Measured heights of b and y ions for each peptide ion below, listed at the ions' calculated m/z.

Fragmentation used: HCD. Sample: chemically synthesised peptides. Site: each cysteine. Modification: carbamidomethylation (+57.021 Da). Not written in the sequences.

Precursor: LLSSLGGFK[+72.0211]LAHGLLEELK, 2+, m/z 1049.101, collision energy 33
147.113 | 60 y1
227.175 | 100 b2
260.197 | 53 y2
314.207 | 45 b3
389.239 | 19 y3
401.239 | 18 b4
518.282 | 21 y4
631.366 | 43 y5
735.422 | 9 y12²⁺
744.450 | 15 y6
763.932 | 10 y13²⁺
775.435 | 9 b8
792.443 | 36 y14²⁺
801.472 | 82 y7
848.985 | 22 y15²⁺
892.501 | 43 y16²⁺
936.017 | 29 y17²⁺
938.531 | 98 y8
975.551 | 9 b9
992.559 | 9 y18²⁺
1009.568 | 83 y9
1122.652 | 61 y10
1322.768 | 43 y11
1353.753 | 27 b13
1466.837 | 13 b14
1469.836 | 16 y12
1526.858 | 35 y13
1579.921 | 11 b15
1583.879 | 88 y14
1696.963 | 27 y15
1783.995 | 14 y16
1838.006 | 16 b17
1871.027 | 10 y17

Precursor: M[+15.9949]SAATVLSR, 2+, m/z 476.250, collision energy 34
175.119 | 100 y1
235.075 | 12 b2
262.151 | 3 y2
306.112 | 5 b3
375.235 | 38 y3
474.303 | 10 y4
575.351 | 14 y5
646.388 | 21 y6
717.425 | 14 y7
804.457 | 9 y8

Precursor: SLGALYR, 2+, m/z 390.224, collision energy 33
175.119 | 22 y1
201.123 | 10 b2
258.145 | 5 b3
329.182 | 1 b4
338.182 | 6 y2
451.266 | 7 y3
522.303 | 7 y4
579.325 | 100 y5
692.409 | 2 y6

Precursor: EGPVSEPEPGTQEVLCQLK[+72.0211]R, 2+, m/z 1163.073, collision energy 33
175.119 | 100 y1
284.124 | 38 b3
375.235 | 39 y2
383.193 | 25 b4
470.225 | 25 b5
488.319 | 21 y3
599.267 | 35 b6
616.378 | 30 y4
776.408 | 32 y5
1403.731 | 26 y11